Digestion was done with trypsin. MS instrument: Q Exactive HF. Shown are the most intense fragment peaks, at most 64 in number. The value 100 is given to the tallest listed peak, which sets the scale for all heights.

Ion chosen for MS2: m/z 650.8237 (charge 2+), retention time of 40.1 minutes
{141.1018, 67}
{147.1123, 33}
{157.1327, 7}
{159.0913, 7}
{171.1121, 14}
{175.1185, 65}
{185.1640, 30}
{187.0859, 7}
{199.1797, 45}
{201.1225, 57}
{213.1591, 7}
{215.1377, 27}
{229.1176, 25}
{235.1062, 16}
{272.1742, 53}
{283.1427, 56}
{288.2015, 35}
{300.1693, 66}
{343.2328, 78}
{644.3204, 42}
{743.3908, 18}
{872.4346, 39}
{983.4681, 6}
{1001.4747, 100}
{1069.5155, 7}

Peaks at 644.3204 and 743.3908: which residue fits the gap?
Delta = 99.0704; match: valine (V) (residue mass 99.0684).

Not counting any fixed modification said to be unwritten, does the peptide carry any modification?
None to report.

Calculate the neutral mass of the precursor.
With 1.00728 as the proton mass, (m/z − 1.00728) × 2 = 1299.633 Da.

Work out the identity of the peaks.
* 147.1123 = y1 +K
* 343.2328 = y3 +PV
* 644.3204 = y6 +GED
* 743.3908 = y7 +V
* 872.4346 = y8 +E
* 1001.4747 = y9 +E
* 300.1693 = b2 +LW
* 983.4681 = y9-H2O
* 272.1742 = a2
* 201.1225 = int EV-CO
* 229.1176 = int EV
* 159.0913 = imm. W

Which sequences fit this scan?
LWEEVGEDPVK
P(correct): 0.99
Not ruled out: n/a

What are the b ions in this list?
b2.